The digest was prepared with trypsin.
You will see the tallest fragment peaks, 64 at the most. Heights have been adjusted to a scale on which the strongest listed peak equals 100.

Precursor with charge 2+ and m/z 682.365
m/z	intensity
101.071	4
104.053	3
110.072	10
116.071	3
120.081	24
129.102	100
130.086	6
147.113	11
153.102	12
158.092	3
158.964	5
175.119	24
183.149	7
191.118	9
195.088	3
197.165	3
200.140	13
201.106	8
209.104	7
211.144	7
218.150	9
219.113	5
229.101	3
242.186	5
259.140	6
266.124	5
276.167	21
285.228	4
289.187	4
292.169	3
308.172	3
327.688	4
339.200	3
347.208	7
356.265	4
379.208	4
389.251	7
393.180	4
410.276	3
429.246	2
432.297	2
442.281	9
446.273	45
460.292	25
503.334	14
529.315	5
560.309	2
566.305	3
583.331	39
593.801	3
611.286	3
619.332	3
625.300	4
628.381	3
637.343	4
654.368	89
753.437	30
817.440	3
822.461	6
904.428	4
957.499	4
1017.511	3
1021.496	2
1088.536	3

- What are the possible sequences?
  FAKLC[+47.9847]VAHGITR
Confidence: 90%

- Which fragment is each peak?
  y6 = 654.37, y4 = 446.27, y5 = 583.33, y7 = 753.44, b4 = 460.29, y1 = 175.12, F immonium = 120.08, y2 = 276.17, AK internal = 200.14, H immonium = 110.07, b4-18 = 442.28, a2 = 191.12, AH internal = 209.10, y3 = 389.25, b3 = 347.21, y2-17 = 259.14, KL internal = 242.19, b2 = 219.11, AHG internal = 266.12, KLC[+47.9847] internal = 393.18, y8 = 904.43, AHGI internal = 379.21, y6(2+) = 327.69, y6-17 = 637.34, y5-17 = 566.31, HG internal = 195.09, VAH internal = 308.17, y9 = 1017.51, y1-17 = 158.09, b5 = 611.29, a4 = 432.30, y4-17 = 429.25

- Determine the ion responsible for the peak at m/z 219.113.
  The peak at m/z 219.113 is the ion b2, which here means the first 2 residues (FA), charge 1+.

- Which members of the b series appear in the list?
  b2, b3, b4 and b5.